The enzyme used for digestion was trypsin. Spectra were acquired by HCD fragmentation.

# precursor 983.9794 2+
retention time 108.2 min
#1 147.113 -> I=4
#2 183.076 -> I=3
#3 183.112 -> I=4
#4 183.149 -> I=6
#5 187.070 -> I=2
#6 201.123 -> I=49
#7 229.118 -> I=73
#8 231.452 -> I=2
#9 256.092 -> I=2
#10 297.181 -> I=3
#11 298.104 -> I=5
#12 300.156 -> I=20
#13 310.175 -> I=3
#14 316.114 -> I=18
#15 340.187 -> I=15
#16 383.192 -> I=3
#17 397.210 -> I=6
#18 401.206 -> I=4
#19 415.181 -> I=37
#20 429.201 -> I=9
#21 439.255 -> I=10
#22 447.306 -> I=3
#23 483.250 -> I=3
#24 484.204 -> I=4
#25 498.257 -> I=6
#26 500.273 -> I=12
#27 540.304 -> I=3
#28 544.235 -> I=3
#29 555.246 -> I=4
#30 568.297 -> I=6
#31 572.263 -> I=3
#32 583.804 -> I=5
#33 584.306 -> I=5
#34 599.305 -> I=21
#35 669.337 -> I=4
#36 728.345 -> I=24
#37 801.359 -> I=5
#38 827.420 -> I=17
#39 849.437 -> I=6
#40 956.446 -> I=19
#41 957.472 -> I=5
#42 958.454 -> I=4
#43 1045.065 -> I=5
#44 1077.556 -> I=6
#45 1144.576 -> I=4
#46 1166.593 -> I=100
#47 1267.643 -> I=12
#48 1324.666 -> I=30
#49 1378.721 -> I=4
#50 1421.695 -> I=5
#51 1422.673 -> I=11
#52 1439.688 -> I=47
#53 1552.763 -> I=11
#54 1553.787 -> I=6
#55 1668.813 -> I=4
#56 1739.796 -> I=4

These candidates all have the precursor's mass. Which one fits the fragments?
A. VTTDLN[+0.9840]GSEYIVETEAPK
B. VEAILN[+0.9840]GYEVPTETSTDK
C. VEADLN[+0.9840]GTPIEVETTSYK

Option C, VEADLN[+0.9840]GTPIEVETTSYK.

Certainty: confident
Identified fragments: [(147.113, "y_1"), (187.070, "int(AD)"), (201.123, "a_2"), (229.118, "b_2"), (298.104, "int(EAD-H2O)"), (300.156, "b_3"), (310.175, "y_2"), (316.114, "int(EAD)"), (340.187, "int(PIE)"), (397.210, "y_3"), (415.181, "b_4"), (429.201, "int(EADL)"), (439.255, "int(PIEV)"), (498.257, "y_4"), (568.297, "int(PIEVE)"), (583.804, "y_10^2"), (584.306, "y_10^2 isotope"), (599.305, "y_5"), (728.345, "y_6"), (801.359, "b_8"), (827.420, "y_7"), (956.446, "y_8"), (1166.593, "y_10"), (1267.643, "y_11"), (1324.666, "y_12"), (1421.695, "y_13-H2O"), (1422.673, "y_13-NH3"), (1439.688, "y_13"), (1552.763, "y_14")]